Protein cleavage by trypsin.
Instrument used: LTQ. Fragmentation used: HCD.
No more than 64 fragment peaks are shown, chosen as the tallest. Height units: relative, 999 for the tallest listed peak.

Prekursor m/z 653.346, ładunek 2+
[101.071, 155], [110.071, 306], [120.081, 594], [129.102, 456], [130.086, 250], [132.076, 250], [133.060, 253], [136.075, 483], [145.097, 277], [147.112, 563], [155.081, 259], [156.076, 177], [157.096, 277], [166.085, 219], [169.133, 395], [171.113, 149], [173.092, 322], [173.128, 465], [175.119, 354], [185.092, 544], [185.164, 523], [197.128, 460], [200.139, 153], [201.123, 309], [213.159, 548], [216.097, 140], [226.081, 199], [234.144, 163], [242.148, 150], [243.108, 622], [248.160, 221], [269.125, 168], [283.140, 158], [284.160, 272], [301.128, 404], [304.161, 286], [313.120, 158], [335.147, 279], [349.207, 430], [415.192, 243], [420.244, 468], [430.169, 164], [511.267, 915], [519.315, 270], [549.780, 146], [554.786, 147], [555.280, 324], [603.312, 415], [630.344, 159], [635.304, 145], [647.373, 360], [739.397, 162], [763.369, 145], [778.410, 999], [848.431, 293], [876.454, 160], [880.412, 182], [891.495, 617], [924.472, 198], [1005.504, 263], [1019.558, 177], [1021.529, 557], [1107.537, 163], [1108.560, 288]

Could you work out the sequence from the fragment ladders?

The precursor m/z of 653.346 at charge 2+ translates to a neutral mass of 1304.677 Da.

Reading from the C-terminal end, the y series starts at water plus a proton (19.018):
y1 147.112: +128.094 = K
y2 248.160: +101.048 = T
y3 349.207: +101.047 = T
y4 420.244: +71.037 = A
y5 519.315: +99.071 = V
y6 647.373: +128.058 = Q
y7 778.410: +131.037 = M
y8 891.495: +113.085 = L/I
y9 1019.558: +128.063 = Q
Subtract the last y ion from the whole peptide (MH+): 286.13 = residues not identified by this step

b series read N-terminus first; origin at a proton (1.007):
b2 173.092: +172.085 = a gap consistent with A + T
b4 415.192: +242.100 = a gap consistent with N + Q

Joining the ladders at b 173.092 and y 1019.558: 114.04 = N

So far the sequence reads [gap 172.085]NQLMQVATTK, with masses in place of the unread parts. Read L as L or I.

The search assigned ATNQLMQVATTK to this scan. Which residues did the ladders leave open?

172.085 = AT (calculated 172.085)
Total: 1304.676 Da calculated, 1304.677 Da from the precursor.

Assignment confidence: 0.99
Peak annotations:
  778.410 y7
  891.495 y8
  147.112 y1
  420.244 y4
  129.102 y1-H2O
  349.207 y3
  647.373 y6
  173.092 b2
  145.097 a2
  519.315 y5
  155.081 b2-H2O
  130.086 y1-NH3
  415.192 b4
  248.160 y2
  1019.558 y9
  269.125 b3-H2O
  630.344 y6-NH3
  101.071 imm Q